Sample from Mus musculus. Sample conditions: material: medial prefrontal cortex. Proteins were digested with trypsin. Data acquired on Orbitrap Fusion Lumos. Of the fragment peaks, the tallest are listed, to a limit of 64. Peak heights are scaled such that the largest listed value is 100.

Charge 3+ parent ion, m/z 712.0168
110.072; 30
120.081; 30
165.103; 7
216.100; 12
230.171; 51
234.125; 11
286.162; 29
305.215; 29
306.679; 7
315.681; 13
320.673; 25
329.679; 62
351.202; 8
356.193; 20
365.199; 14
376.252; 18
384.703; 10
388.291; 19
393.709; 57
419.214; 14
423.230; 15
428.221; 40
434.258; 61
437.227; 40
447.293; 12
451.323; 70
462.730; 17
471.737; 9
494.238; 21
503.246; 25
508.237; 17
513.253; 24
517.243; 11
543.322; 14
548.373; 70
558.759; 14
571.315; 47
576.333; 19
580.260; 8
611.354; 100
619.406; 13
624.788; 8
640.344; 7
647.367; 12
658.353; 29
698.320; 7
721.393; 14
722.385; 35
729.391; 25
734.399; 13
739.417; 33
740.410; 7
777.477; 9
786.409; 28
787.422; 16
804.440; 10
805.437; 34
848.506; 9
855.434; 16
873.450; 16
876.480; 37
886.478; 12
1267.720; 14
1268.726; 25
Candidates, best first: {"(+304.21)-EHSAGSC(+57.02)TNFQC(+57.02)K(+304.21)": 0.99}
Modifications: a TMTpro tag on the N-terminus, carbamidomethylation on C7, carbamidomethylation on C12 and a TMTpro tag on K13 | Precursor error: +2.7 ppm | Explained intensity: 62% | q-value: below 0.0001 | Measured neutral mass: 2133.029 Da | Residues whose order the peaks leave open: T8-N9
Interpreted peaks:
  451.32 y1
  611.35 y2
  739.42 y3
  886.48 y4
  434.26 b1
  571.32 b2
  286.16 b2++
  658.35 b3
  329.68 b3++
  729.39 b4
  365.20 b4++
  786.41 b5
  393.71 b5++
  873.45 b6
  437.23 b6++
  517.24 b7++
  624.79 b9++
  698.32 b10++
  722.39 y3-NH3
  640.34 b3-H2O
  320.67 b3-H2O++
  356.19 b4-H2O++
  384.70 b5-H2O++
  855.43 b6-H2O
  428.22 b6-H2O++
  508.24 b7-H2O++
  558.76 b8-H2O++
  543.32 a2
  216.10 TN internal
  110.07 imm(H)
  120.08 imm(F)
  305.22 whole tag